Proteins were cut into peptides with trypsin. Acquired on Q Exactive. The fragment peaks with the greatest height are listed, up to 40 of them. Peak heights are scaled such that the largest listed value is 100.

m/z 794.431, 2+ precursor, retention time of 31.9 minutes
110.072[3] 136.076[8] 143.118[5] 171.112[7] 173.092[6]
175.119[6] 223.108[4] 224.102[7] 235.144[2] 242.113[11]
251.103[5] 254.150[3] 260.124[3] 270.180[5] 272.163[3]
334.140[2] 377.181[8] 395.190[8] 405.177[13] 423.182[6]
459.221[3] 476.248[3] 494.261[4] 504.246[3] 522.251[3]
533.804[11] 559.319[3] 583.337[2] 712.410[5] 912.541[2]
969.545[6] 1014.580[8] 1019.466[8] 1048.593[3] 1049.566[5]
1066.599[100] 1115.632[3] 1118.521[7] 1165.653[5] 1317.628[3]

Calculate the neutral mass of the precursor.
It is 1586.847 Da, since (m/z − 1.00728) × 2 gives that value.

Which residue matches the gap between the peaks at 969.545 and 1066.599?
Gap: 97.054 | Match: proline (P) | Residue mass: 97.053

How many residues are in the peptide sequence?
Length: 15 residues.

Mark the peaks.
175.12 -> y1 +R, 712.41 -> y6, 969.55 -> y9 +GSI, 1066.60 -> y10 +P, 533.80 -> y10++, 583.34 -> y11++ +V, 173.09 -> b2 +AT, 260.12 -> b3 +S, 423.18 -> b4 +Y, 522.25 -> b5 +V, 1048.59 -> y10-H2O, 1049.57 -> y10-NH3, 242.11 -> b3-H2O, 405.18 -> b4-H2O, 504.25 -> b5-H2O, 395.19 -> a4, 494.26 -> a5, 223.11 -> int(SY-CO), 251.10 -> int(SY), 254.15 -> int(VPG), 110.07 -> imm H, 136.08 -> imm Y

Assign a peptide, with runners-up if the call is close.
1) ATSYVPGSITSIVHR | 99%

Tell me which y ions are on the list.
y1, y6, y9, y10 and y11.